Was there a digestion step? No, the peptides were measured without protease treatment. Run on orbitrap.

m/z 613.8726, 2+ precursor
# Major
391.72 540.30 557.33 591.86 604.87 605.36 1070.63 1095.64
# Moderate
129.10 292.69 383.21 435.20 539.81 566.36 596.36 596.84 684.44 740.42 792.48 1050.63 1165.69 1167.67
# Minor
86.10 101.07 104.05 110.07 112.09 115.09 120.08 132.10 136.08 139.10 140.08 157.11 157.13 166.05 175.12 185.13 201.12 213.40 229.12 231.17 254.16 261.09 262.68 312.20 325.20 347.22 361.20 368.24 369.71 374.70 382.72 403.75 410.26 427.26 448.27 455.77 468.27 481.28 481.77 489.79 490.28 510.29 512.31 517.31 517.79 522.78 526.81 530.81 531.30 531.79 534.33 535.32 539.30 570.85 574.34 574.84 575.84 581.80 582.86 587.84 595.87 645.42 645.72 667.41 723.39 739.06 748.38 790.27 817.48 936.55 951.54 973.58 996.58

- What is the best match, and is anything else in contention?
  RPRRTDLTVL (very strong)

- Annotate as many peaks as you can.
  y1 (132.10), y2 (231.17), y7 (817.48), y8 (973.58), y9 (1070.63), b2 (254.16), b3 (410.26), b4 (566.36), b5 (667.41), b6²⁺ (391.72), b7²⁺ (448.27), b8 (996.58), b9 (1095.64), b5-H2O²⁺ (325.20), b6-H2O²⁺ (382.72), b6-NH3²⁺ (383.21), b8-H2O²⁺ (489.79), b8-NH3²⁺ (490.28), b9-NH3²⁺ (539.81), precursor-H2O²⁺ (604.87), precursor-NH3²⁺ (605.36), int(TV) (201.12), int(DL) (229.12), immonium L/I (86.10), immonium R-NH3 (112.09)

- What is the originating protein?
  DNA-directed RNA polymerases I, II, and III subunit RPABC1 (POLR2E, P19388), residues 52 to 61.

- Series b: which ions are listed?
  b2, b3, b4, b5, b6, b7, b8 and b9.

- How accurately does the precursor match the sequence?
  We calculate m/z 613.8700, so the error is +4.2 ppm.

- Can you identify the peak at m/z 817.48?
  At m/z 817.48 the ion is y7, which denotes the last 7 residues (RTDLTVL), charge 1+.